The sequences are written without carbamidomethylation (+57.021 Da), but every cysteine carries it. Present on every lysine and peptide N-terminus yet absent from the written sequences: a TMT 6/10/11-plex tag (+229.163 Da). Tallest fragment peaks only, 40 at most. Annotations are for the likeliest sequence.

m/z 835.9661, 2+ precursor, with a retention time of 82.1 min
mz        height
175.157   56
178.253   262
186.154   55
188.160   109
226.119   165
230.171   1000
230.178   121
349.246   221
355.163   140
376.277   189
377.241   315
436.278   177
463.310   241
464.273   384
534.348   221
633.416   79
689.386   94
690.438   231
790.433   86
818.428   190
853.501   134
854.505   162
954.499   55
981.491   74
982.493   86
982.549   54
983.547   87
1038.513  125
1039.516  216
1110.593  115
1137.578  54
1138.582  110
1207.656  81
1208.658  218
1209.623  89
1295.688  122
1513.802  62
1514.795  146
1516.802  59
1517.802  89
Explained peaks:
376.277: y1
463.310: y2
534.348: y3
633.416: y4
690.438: y5
853.501: y6
982.549: y7
1207.656: y9
377.241: b1
464.273: b2
689.386: b4
818.428: b5
981.491: b6
1038.513: b7
1137.578: b8
349.246: a1
436.278: a2
790.433: a5
226.119: int(PQ)
355.163: int(PQE)
230.171: cleaved tag
982.493: b6+i
Proposed peptide: FSPQEYGVASK
ID confidence: secure
Close rivals: none close
Chemical formula: C71[13C]8H121N15[15N]2O22
Intensity explained: 67%
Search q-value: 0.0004
From protein: Extracellular solute-binding protein family 3 (Dhaf_1043, B8FZM9)
Location: 236-246
Taxon: Desulfitobacterium hafniense
Precursor neutral mass: 1669.918 Da
Residues whose order the peaks leave open: P3-Q4

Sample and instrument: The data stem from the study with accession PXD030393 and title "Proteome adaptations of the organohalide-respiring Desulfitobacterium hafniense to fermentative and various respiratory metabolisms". The sample is from Desulfitobacterium hafniense DCB-2. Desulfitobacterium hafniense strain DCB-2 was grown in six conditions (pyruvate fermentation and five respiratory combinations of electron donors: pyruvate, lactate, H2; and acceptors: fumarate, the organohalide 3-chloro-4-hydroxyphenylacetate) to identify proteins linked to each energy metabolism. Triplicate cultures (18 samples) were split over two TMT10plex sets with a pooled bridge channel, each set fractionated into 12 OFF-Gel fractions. Conditions of this sample: strain: DCB-2; material: cells; extract: OFF-Gel peptide fraction; fraction: 06. The proteins were cleaved with trypsin. Setup: Orbitrap Fusion Lumos, HCD.